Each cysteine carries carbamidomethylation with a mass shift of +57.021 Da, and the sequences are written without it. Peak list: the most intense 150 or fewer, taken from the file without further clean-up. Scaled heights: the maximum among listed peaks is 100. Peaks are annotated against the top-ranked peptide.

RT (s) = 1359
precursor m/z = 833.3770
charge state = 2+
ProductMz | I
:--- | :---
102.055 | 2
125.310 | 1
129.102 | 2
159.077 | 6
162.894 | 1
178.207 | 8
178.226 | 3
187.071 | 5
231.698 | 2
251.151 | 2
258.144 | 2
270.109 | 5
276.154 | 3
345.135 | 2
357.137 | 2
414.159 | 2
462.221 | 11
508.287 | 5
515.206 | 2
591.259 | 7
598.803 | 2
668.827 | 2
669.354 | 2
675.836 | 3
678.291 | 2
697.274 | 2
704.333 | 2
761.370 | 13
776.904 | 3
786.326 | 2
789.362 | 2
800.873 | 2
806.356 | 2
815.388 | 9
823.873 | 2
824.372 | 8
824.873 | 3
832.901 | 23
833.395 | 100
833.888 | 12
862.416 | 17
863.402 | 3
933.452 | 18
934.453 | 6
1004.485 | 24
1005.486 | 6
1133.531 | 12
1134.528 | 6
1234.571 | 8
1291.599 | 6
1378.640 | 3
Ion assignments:
- y(2), 276.15
- y(4), 462.22
- y(5), 591.26
- y(6), 704.33
- y(7), 761.37
- y(8), 862.42
- y(9), 933.45
- y(10), 1004.49
- y(11), 1133.53
- y(12), 1234.57
- y(13), 1291.60
- y(14), 1378.64
- y(1)-H2O, 129.10
- y(2)-H2O, 258.14
- b(3)-H2O, 270.11
- b(4)-H2O, 357.14
- b(5)-H2O, 414.16
- b(6)-H2O, 515.21
- b(9)-H2O, 786.33
- a(1), 102.06
- precursor-H2O++, 824.37
- internal AS, 159.08
- internal EG, 187.07
- precursor-H2O++ isotope, 824.87
- y(9) isotope, 934.45
- y(10) isotope, 1005.49
- y(11) isotope, 1134.53
Peptide candidates:
- EASSGTEAATGLEGEEK (confidence 0.99)
Mods: none
Molecular formula: C66H108N18O32
Calculated monoisotopic mass: 1664.7377 Da
Intensity explained: 48%
Measured neutral mass: 1664.739 Da
Stretches of unproven order: E1-S3, G14-E15, E16-K17

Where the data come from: Conditions of this sample: run type: standard; material: synthetic tryptic peptide pool. Setup: Orbitrap Fusion ETD, HCD. Material: synthetic peptides.